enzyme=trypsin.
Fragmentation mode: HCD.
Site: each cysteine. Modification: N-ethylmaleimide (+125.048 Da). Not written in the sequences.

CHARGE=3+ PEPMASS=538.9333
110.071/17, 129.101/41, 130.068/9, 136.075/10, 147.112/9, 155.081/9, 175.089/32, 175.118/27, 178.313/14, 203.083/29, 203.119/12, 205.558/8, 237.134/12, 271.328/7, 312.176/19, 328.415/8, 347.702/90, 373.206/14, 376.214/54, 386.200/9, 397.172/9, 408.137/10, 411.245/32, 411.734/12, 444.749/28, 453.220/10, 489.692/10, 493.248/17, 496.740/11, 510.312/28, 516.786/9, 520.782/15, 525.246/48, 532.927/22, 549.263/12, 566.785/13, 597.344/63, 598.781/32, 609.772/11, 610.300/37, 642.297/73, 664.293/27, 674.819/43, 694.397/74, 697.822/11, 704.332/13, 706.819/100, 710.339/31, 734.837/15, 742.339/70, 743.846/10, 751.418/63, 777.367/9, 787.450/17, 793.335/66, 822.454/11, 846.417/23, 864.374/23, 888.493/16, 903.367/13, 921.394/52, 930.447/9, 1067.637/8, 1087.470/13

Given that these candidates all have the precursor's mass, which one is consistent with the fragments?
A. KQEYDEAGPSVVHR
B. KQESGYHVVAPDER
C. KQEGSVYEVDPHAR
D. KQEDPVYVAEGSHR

A, KQEYDEAGPSVVHR. Tally of matched b and y ions: 19 for A, 3 for B, 3 for C and 4 for D.

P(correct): 99%
What each peak is:
110.071 → immonium H
136.075 → immonium Y
155.081 → int GP
175.118 → y1
237.134 → int VH
312.176 → y2
347.702 → y6++
376.214 → y7++
386.200 → b3
397.172 → b6++
408.137 → int EYD
411.245 → y3
411.734 → y8++
510.312 → y4
525.246 → y10-NH3++
532.927 → prec-H2O+++
549.263 → b4
597.344 → y5
664.293 → b5
694.397 → y6
734.837 → y13-H2O++
743.846 → y13++
751.418 → y7
793.335 → b6
822.454 → y8
864.374 → b7
921.394 → b8
1087.470 → b10-H2O